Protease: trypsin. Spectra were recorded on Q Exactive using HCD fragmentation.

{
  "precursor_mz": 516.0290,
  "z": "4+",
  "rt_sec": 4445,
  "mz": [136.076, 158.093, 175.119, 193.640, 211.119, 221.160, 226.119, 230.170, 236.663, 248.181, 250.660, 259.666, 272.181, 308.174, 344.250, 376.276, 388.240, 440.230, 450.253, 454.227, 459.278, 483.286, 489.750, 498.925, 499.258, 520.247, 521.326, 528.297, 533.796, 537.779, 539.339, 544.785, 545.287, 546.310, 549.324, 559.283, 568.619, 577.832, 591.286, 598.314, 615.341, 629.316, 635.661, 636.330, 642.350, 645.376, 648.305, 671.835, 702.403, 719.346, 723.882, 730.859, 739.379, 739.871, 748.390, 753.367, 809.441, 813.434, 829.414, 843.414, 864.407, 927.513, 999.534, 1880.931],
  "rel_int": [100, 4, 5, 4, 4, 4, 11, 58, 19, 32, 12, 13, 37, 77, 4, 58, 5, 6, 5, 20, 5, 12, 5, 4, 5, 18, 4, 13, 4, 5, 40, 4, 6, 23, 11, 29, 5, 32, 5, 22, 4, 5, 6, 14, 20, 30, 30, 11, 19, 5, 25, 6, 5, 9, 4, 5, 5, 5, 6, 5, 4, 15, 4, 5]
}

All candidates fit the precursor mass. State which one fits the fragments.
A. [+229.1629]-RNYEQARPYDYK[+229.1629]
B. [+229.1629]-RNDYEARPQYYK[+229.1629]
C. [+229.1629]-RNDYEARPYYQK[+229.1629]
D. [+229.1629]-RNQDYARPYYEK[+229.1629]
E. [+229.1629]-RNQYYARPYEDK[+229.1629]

Answer: B ([+229.1629]-RNDYEARPQYYK[+229.1629]). The number of matched b and y ions is 6 for A, 15 for B, 13 for C, 6 for D and 5 for E.

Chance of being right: 99%
Peak assignments:
m/z 376.276: y1+
m/z 539.339: y2+
m/z 702.403: y3+
m/z 927.513: y5+
m/z 577.832: y7++
m/z 642.350: y8++
m/z 723.882: y9++
m/z 559.283: y11+++
m/z 193.640: b1++
m/z 250.660: b2++
m/z 615.341: b3+
m/z 308.174: b3++
m/z 454.227: b5++
m/z 489.750: b6++
m/z 843.414: b11++
m/z 521.326: y2-H2O+
m/z 813.434: y4-NH3+
m/z 533.796: y6-NH3++
m/z 829.414: y11-H2O++
m/z 483.286: b2-NH3+
m/z 598.314: b3-NH3+
m/z 671.835: b9-NH3++
m/z 753.367: b10-NH3++
m/z 226.119: int(PQ)
m/z 545.287: int(RPQY)
m/z 136.076: Y immonium
m/z 230.170: cleaved tag